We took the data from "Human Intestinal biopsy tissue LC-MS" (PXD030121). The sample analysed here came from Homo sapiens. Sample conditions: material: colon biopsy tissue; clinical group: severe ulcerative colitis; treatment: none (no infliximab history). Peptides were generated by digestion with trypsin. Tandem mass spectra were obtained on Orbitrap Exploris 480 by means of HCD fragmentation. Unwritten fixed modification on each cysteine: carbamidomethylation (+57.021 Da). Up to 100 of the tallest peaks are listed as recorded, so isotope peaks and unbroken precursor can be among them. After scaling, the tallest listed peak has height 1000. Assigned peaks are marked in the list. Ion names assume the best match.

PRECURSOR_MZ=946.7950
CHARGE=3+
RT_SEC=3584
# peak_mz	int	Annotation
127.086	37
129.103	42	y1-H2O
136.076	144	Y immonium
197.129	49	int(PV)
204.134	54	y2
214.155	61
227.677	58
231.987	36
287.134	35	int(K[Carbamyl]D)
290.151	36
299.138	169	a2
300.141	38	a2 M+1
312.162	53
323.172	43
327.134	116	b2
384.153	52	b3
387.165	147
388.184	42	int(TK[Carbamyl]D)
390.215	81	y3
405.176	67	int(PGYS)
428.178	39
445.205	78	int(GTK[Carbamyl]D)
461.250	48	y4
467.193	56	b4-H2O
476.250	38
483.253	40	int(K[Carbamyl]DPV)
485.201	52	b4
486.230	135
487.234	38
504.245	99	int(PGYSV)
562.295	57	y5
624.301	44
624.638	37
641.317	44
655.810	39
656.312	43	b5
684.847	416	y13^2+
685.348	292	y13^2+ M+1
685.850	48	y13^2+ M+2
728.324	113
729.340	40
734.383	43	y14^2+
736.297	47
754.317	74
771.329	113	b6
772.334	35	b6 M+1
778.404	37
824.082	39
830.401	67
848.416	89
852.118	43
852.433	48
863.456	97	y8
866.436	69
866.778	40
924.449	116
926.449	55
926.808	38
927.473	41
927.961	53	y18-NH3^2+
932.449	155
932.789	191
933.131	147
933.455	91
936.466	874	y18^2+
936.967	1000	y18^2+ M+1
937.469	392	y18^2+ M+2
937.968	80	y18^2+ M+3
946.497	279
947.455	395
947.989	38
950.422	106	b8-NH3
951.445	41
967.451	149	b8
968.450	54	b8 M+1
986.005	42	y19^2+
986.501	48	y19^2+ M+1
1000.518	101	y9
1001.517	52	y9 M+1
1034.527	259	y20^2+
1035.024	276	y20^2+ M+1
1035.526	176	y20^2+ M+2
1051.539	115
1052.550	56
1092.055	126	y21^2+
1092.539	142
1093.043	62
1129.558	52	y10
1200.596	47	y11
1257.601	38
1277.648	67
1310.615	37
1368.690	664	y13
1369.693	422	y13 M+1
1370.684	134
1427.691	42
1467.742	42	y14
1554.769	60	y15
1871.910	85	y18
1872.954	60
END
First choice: YYGTK[Carbamyl]DPVPGYSVPAAEHSTITAWGK
Match probability: 0.90
Close rivals: none
Modified residues: carbamylation on K5
Calculated monoisotopic mass: 2837.3661 Da
Error: -1.0 ppm
Matched intensity: 66%
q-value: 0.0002